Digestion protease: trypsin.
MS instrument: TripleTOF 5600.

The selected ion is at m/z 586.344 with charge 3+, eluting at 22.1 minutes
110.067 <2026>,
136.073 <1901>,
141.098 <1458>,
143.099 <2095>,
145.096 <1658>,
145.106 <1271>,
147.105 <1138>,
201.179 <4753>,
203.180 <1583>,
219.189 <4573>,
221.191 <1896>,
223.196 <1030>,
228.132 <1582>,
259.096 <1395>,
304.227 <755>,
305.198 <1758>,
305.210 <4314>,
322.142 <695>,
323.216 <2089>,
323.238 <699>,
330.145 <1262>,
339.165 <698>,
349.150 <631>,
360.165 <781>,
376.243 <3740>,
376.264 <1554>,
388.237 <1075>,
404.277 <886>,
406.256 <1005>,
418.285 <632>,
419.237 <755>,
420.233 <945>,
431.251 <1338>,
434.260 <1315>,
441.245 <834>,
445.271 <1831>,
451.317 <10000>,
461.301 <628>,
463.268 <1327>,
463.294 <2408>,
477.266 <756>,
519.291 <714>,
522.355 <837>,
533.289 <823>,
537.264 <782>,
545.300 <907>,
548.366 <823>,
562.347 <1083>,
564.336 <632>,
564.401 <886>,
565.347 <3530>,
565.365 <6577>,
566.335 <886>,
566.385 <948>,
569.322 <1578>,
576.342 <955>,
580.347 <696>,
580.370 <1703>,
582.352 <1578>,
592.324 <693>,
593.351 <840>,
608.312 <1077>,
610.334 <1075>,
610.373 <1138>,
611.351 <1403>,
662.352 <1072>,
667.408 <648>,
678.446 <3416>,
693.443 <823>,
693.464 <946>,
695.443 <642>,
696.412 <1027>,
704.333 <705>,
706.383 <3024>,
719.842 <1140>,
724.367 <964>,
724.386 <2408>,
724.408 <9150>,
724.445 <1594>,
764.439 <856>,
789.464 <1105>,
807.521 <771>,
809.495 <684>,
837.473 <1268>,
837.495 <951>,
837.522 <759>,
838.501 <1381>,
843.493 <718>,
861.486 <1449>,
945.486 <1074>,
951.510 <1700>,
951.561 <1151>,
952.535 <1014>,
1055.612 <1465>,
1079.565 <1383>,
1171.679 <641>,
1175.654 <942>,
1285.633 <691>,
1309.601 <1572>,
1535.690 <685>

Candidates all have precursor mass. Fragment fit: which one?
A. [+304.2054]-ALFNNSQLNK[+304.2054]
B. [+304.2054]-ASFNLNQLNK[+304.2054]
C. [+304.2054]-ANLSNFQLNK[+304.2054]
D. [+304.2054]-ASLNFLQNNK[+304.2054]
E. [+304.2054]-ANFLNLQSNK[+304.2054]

Option: B; peptide: [+304.2054]-ASFNLNQLNK[+304.2054].

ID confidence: 0.99
Annotation:
305.210,cleaved tag
349.150,internal SFN
376.243,b1
445.271,b2-H2O
451.317,y1
565.365,y2
580.347,precursor-H2O³⁺
582.352,a3
592.324,b3-H2O
610.334,b3
678.446,y3
706.383,b4-H2O
724.386,b4
789.464,y4-NH3
837.473,b5
951.510,b6
1079.565,b7
1175.654,b8-NH3